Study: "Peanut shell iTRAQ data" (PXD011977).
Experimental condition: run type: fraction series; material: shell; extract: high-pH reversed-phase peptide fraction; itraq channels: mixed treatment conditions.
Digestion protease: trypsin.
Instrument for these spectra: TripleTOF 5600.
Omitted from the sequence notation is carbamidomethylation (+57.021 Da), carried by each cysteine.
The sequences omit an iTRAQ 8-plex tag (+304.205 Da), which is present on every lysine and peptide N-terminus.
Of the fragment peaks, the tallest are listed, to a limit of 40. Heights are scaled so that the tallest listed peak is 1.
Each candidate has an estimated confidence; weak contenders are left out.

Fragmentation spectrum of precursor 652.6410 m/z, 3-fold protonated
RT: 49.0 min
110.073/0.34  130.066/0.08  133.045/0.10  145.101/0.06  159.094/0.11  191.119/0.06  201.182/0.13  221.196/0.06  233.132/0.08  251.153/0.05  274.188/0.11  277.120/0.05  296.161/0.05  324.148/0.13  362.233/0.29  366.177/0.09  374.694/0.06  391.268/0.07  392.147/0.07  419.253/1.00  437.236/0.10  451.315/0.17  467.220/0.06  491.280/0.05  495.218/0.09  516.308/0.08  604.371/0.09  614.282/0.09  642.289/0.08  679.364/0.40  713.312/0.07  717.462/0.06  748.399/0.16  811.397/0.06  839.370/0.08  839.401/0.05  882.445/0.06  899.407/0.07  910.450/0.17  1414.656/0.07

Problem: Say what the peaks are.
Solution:
- 110.073: imm. H
- 159.094: imm. W
- 362.233: b1
- 366.177: int(DLH)
- 392.147: int(FED)
- 419.253: b2
- 495.218: int(EDLH)
- 516.308: b3
- 679.364: b4
- 839.401: b5
- 882.445: a6
- 910.450: b6
- 1414.656: b10

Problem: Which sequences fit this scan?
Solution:
1. GGPYCAFEDLHWLS (99%)

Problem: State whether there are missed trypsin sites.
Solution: No missed sites.

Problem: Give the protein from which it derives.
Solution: Dipeptidylpeptidase IV N-terminal domain-containing protein (Ahy_A08g038268, A0A445BT13), residues 673 to 686.

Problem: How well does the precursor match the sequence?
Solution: The deviation from the calculated m/z of 652.6470 is -9.1 ppm.